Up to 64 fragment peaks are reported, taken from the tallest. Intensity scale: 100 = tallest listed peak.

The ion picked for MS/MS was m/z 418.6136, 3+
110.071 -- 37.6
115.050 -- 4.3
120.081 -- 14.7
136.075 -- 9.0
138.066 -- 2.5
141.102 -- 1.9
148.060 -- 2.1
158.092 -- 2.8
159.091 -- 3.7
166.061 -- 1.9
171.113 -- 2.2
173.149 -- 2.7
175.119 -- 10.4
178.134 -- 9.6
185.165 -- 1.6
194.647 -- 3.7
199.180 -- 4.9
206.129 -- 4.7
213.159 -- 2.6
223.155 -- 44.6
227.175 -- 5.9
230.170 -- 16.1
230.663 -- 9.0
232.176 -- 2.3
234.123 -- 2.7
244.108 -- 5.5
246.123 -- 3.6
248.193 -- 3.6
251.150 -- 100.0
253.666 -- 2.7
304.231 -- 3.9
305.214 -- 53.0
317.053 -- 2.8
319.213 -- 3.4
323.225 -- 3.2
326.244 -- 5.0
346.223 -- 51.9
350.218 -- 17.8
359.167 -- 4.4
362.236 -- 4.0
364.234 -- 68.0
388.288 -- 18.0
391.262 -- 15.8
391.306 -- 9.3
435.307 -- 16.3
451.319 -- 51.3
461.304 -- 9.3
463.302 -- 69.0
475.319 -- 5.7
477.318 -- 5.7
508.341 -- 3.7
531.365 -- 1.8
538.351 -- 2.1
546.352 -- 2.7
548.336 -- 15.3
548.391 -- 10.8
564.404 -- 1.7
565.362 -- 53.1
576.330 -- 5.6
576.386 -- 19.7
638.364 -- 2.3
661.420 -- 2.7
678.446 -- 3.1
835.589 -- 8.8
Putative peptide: HLIVLINK(tmtpro)
Match probability: 0.99
Modified residues: a TMTpro tag on K8 | Molecular formula: C53[13C]7H105N13[15N]2O13 | Calculated mass: 1252.8192 Da | Mass error: -0.2 ppm | Intensity explained: 71% | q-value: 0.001 | Protein: Eukaryotic peptide chain release factor GTP-binding subunit ERF3A (Gspt1, Q8R050) | Position in protein: 351-358 | Organism: Mus musculus | Observed mass: 1252.819 Da | Order not fixed by the main ion series: H1-L2
Identified fragments:
110.071 -- 37.6 = Imm-H
115.050 -- 4.3 = unassigned
120.081 -- 14.7 = unassigned
136.075 -- 9.0 = unassigned
138.066 -- 2.5 = unassigned
141.102 -- 1.9 = unassigned
148.060 -- 2.1 = unassigned
158.092 -- 2.8 = unassigned
159.091 -- 3.7 = unassigned
166.061 -- 1.9 = unassigned
171.113 -- 2.2 = unassigned
173.149 -- 2.7 = unassigned
175.119 -- 10.4 = unassigned
178.134 -- 9.6 = unassigned
185.165 -- 1.6 = int(IV-CO)
194.647 -- 3.7 = unassigned
199.180 -- 4.9 = int(LI-CO)
206.129 -- 4.7 = unassigned
213.159 -- 2.6 = int(IV)
223.155 -- 44.6 = a(2)
227.175 -- 5.9 = int(LI)
230.170 -- 16.1 = unassigned
230.663 -- 9.0 = unassigned
232.176 -- 2.3 = unassigned
234.123 -- 2.7 = unassigned
244.108 -- 5.5 = unassigned
246.123 -- 3.6 = unassigned
248.193 -- 3.6 = unassigned
251.150 -- 100.0 = b(2)
253.666 -- 2.7 = unassigned
304.231 -- 3.9 = unassigned
305.214 -- 53.0 = tag ion
317.053 -- 2.8 = unassigned
319.213 -- 3.4 = unassigned
323.225 -- 3.2 = unassigned
326.244 -- 5.0 = int(LIV)
346.223 -- 51.9 = b(3)-H2O
350.218 -- 17.8 = unassigned
359.167 -- 4.4 = unassigned
362.236 -- 4.0 = unassigned
364.234 -- 68.0 = b(3)
388.288 -- 18.0 = unassigned
391.262 -- 15.8 = unassigned
391.306 -- 9.3 = unassigned
435.307 -- 16.3 = a(4)
451.319 -- 51.3 = y(1)
461.304 -- 9.3 = unassigned
463.302 -- 69.0 = b(4)
475.319 -- 5.7 = unassigned
477.318 -- 5.7 = unassigned
508.341 -- 3.7 = unassigned
531.365 -- 1.8 = unassigned
538.351 -- 2.1 = unassigned
546.352 -- 2.7 = unassigned
548.336 -- 15.3 = y(2)-NH3
548.391 -- 10.8 = a(5)
564.404 -- 1.7 = unassigned
565.362 -- 53.1 = y(2)
576.330 -- 5.6 = unassigned
576.386 -- 19.7 = b(5)
638.364 -- 2.3 = unassigned
661.420 -- 2.7 = y(3)-NH3
678.446 -- 3.1 = y(3)
835.589 -- 8.8 = unassigned

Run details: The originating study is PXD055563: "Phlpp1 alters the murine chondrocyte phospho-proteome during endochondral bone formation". Origin (species): Mus musculus. Sample conditions: material: chondrocytes; extract: total protein (unenriched); fraction: 05. Protein cleavage by trypsin. The instrument used was Orbitrap Fusion Lumos.